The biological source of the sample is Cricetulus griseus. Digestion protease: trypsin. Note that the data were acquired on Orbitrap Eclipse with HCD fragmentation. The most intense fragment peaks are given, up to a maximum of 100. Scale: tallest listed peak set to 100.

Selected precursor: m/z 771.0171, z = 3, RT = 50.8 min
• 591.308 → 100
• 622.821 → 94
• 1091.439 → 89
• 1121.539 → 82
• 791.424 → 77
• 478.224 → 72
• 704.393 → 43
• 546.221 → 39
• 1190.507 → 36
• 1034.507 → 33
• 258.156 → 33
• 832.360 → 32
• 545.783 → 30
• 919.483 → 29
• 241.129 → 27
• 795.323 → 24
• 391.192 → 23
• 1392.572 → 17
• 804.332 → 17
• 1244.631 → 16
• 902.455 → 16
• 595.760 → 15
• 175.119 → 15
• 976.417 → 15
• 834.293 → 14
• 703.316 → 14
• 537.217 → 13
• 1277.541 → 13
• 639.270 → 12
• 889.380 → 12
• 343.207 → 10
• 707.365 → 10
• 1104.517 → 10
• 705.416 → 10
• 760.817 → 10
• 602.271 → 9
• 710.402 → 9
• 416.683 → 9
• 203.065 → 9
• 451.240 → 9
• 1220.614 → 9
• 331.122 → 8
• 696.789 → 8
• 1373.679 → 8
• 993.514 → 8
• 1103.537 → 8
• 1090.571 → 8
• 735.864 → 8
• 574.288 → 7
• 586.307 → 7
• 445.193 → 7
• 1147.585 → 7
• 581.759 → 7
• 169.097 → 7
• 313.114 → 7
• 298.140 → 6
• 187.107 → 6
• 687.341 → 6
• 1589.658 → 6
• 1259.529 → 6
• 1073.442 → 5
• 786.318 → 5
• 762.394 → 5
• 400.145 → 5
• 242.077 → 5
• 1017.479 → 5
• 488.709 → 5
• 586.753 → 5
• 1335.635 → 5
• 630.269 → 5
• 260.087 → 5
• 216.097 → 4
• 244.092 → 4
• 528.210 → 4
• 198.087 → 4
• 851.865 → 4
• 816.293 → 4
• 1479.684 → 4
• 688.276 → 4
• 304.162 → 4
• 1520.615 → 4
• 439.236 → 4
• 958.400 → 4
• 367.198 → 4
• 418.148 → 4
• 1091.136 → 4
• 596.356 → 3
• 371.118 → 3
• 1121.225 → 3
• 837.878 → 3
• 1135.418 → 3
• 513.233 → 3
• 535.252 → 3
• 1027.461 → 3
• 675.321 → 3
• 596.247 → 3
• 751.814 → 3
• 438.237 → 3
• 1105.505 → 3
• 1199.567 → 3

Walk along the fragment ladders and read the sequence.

For the precursor at m/z 771.0171 in charge state 3+, the neutral mass is 2310.029 Da.

y-ion series, C-terminus onward, starting at 19.018 (water plus a proton):
y1 175.119: +156.101 = R
y2 304.162: +129.043 = E
y3 391.192: +87.030 = S
y4 478.224: +87.032 = S
y5 591.308: +113.084 = L/I
y6 704.393: +113.085 = L/I
y7 791.424: +87.031 = S
y8 919.483: +128.059 = Q
y9 1034.507: +115.024 = D
y10 1121.539: +87.032 = S
y11 1220.614: +99.075 = V
y12 1335.635: +115.021 = D
y14 1479.684: +144.049 = a gap, perhaps G + S
Last y ion to whole peptide (MH+): 831.35 = an unresolved gap

The b series is read from the N-terminus and starts from a proton (1.007):
b2 258.156: +257.149 = a gap, perhaps E + K, or R + T
b ion 602.271: +344.115 = an unresolved gap
b ion 703.316: +101.045 = T
b ion 832.360: +129.044 = E
b ion 889.380: +57.020 = G
b ion 976.417: +87.037 = S
b ion 1091.439: +115.022 = D
b ion 1190.507: +99.068 = V
b ion 1277.541: +87.034 = S
b ion 1392.572: +115.031 = D
b ion 1520.615: +128.043 = Q

So far the sequence reads <257.149><344.115>TEGSDVSDQSLLSSER, with masses in place of the unread parts. Leu and Ile weigh the same, so both are written L.

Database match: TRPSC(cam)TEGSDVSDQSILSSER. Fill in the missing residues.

257.149 Da is TR, whose residues add up to 257.149.
344.115 Da is PSC(cam), whose residues add up to 344.115.
The whole peptide comes to 2310.039 Da, against 2310.029 measured.

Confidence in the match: very high
Peak annotations:
- int VS-18, 169.097
- y1, 175.119
- int VS, 187.107
- int QS-18, 198.087
- int SD, 203.065
- int QS, 216.097
- b2-17, 241.129
- int GSD-18, 242.077
- int DQ, 244.092
- b2, 258.156
- int GSD, 260.087
- y2, 304.162
- int SDQ-18, 313.114
- int SDQ, 331.122
- y3, 391.192
- b7^2+, 416.683
- b8^2+, 445.193
- y8-18^2+, 451.240
- y4, 478.224
- b9^2+, 488.709
- b10-18^2+, 537.217
- b10^2+, 546.221
- b11-18^2+, 586.753
- y5, 591.308
- b11^2+, 595.760
- b5, 602.271
- b12-18^2+, 630.269
- b12^2+, 639.270
- a6, 675.321
- b13-17^2+, 688.276
- b13^2+, 696.789
- b6, 703.316
- y6, 704.393
- b14-18^2+, 751.814
- b14^2+, 760.817
- y7, 791.424
- b15-18^2+, 795.323
- b15^2+, 804.332
- b7, 832.360
- b16-18^2+, 851.865
- b8, 889.380
- y8-17, 902.455
- y8, 919.483
- b9-18, 958.400
- b9, 976.417
- y9-17, 1017.479
- y9, 1034.507
- b10, 1091.439
- y10-18, 1103.537
- y10-17, 1104.517
- y20^2+, 1105.505
- y10, 1121.539
- b11, 1190.507
- y11, 1220.614
- b12-18, 1259.529
- b12, 1277.541
- y12, 1335.635
- b13, 1392.572
- y14, 1479.684
- b14, 1520.615
- b15-18, 1589.658